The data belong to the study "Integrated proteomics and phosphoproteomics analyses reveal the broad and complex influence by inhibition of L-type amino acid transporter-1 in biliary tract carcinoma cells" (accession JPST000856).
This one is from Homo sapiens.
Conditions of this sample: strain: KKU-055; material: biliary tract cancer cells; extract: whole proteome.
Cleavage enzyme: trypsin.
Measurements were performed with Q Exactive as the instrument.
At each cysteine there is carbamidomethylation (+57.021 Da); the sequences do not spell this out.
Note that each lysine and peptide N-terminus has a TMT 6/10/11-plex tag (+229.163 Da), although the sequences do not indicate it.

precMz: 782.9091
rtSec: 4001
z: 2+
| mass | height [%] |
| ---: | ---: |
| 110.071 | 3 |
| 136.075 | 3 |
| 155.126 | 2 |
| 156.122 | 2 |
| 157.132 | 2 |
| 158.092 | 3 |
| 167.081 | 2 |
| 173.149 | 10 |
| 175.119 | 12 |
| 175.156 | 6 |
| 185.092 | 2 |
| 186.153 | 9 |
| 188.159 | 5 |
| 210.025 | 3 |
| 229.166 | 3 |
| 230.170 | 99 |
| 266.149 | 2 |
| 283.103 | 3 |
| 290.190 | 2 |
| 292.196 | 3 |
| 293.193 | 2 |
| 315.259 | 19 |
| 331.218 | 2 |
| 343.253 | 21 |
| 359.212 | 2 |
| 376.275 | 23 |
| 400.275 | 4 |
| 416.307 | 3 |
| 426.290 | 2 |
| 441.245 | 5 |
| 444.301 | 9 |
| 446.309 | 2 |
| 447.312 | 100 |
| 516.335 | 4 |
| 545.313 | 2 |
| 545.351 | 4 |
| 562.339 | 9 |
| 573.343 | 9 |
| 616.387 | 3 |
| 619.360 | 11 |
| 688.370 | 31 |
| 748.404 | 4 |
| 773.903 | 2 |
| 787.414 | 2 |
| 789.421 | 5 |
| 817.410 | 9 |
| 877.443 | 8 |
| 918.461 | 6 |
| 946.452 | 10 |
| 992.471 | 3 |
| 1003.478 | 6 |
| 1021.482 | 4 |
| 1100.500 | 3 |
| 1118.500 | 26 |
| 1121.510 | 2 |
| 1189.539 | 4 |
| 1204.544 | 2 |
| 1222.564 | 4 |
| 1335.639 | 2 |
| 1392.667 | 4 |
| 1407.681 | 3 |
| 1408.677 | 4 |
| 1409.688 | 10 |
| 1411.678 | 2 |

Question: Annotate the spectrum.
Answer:
230.170: tag ion
315.259: a(1)
343.253: b(1)
376.275: y(1)
416.307: a(2)
426.290: b(2)-H2O
444.301: b(2)
447.312: y(2)
545.313: y(3)-NH3
545.351: a(3)
562.339: y(3)
573.343: b(3)
619.360: y(4)
688.370: b(4)
748.404: y(5)
773.903: prec-H2O(2+)
789.421: a(5)
817.410: b(5)
877.443: y(6)
918.461: a(6)
946.452: b(6)
992.471: y(7)
1003.478: b(7)
1100.500: b(8)-H2O
1118.500: b(8)
1121.510: y(8)
1189.539: b(9)
1204.544: y(9)-H2O
1222.564: y(9)

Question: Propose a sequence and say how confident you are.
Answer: LTEDEEGN(+0.98)AK
Estimated confidence: 99%